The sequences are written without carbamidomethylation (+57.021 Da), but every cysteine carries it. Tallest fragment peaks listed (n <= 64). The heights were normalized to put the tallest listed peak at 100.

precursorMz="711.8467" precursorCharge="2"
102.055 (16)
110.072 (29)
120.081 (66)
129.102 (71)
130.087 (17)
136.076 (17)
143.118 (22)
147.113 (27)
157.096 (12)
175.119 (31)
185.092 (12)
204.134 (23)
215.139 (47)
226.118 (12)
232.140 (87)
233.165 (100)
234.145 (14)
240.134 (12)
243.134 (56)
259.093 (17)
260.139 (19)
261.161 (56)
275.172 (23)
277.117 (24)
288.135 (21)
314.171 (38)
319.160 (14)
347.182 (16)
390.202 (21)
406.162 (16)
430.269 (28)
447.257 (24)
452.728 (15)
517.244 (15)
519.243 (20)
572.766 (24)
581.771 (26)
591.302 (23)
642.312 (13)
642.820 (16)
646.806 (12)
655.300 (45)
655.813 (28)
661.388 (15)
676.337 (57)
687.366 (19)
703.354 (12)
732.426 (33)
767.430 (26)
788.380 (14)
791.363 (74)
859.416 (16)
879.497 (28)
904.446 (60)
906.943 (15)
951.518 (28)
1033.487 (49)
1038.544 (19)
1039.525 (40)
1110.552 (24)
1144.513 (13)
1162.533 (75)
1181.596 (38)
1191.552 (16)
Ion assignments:
  175.119 y1 +R
  232.140 y2 +G
  676.337 y6
  791.363 y7 +D
  904.446 y8 +L
  452.728 y8++
  1033.487 y9 +E
  517.244 y9++
  1162.533 y10 +E
  581.771 y10++
  655.300 y11++ +F
  261.161 b2 +LF
  390.202 b3 +E
  519.243 b4 +E
  1191.552 b10
  1144.513 y10-H2O
  572.766 y10-H2O++
  233.165 a2
  259.093 int EE
  277.117 int FE
  406.162 int FEE
  102.055 immonium E
  120.081 immonium F
Peptide call: LFEELDSNKDGR
Estimated probability: 99%
Competing matches: none
Modified residues: none
Molecular formula: C60H95N17O23
Bond coverage: 8 of 11
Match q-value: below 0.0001
Source protein: Mitochondrial adenyl nucleotide antiporter SLC25A23 (Slc25a23, Q6GQS1)
Taxon: Mus musculus
Residues the ladder does not order: S7-D10
Apparently also in the isolation window: IEAACFATIKDGK (2+, m/z 712.37): y1 147.113, y2 204.134, b2 243.134, b3 314.171, y3 319.160, y4 447.257, y6 661.388, y7 732.426, y8 879.497, y9 1039.525, y11 1181.596

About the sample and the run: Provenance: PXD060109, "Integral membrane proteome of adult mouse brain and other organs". Sample source (organism): Mus musculus. Recorded for this sample: genotype: wild type; material: forebrain; extract: integral membrane fraction (carbonate-extracted); time: adult. The digestion used trypsin.